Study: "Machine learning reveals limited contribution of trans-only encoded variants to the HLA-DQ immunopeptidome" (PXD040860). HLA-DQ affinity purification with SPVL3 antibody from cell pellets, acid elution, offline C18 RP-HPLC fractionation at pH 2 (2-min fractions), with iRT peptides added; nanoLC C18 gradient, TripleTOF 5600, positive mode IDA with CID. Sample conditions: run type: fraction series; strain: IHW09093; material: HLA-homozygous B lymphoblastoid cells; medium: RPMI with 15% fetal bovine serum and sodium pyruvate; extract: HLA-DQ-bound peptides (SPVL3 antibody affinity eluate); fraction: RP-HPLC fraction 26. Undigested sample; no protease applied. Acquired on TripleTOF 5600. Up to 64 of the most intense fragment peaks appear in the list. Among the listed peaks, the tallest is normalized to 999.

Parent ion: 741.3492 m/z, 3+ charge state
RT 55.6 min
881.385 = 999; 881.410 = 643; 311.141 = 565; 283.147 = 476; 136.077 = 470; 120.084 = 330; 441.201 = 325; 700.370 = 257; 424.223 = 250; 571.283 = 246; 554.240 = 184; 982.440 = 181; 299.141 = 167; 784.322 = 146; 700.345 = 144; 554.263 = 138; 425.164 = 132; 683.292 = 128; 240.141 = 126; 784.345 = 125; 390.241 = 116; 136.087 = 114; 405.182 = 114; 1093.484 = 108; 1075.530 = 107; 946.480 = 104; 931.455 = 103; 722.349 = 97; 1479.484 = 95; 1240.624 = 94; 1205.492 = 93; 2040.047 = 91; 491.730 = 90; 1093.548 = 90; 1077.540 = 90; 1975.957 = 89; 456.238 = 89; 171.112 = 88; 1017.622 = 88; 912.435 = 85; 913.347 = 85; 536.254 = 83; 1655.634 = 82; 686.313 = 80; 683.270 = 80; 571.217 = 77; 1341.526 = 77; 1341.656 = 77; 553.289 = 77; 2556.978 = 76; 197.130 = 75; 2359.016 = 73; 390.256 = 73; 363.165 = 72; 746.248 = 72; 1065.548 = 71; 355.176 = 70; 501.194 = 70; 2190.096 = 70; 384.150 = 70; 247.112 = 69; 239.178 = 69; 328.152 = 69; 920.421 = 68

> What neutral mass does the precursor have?
The neutral mass is 2221.026 Da, from (m/z − 1.00728) × 3.

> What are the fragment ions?
| m/z | ion |
|---|---|
| 554.24 | y4 |
| 683.29 | y5 +E |
| 784.35 | y6 +T |
| 881.39 | y7 +P |
| 441.20 | y7^2 |
| 982.44 | y8 +T |
| 491.73 | y8^2 |
| 311.14 | b2 +FY |
| 424.22 | b3 +L |
| 700.37 | b5 +LY |
| 1093.55 | b8 +YTE |
| 1240.62 | b9 +F |
| 1341.66 | b10 +T |
| 946.48 | b7-18 |
| 1075.53 | b8-18 |
| 283.15 | a2 |
| 328.15 | int(PTE) |
| 390.24 | int(YLL) |
| 120.08 | F immonium |
| 136.08 | Y immonium |

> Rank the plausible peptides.
FYLLYYTEFTPTEKDEY 99%

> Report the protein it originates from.
Beta-2-microglobulin (B2M, P61769), residues 82 to 98.

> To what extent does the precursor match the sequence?
Expected m/z 741.3454; deviation +5.1 ppm.

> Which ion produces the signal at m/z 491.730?
Identity of m/z 491.730: y8^2 - the last 8 residues (TPTEKDEY), charge 2+.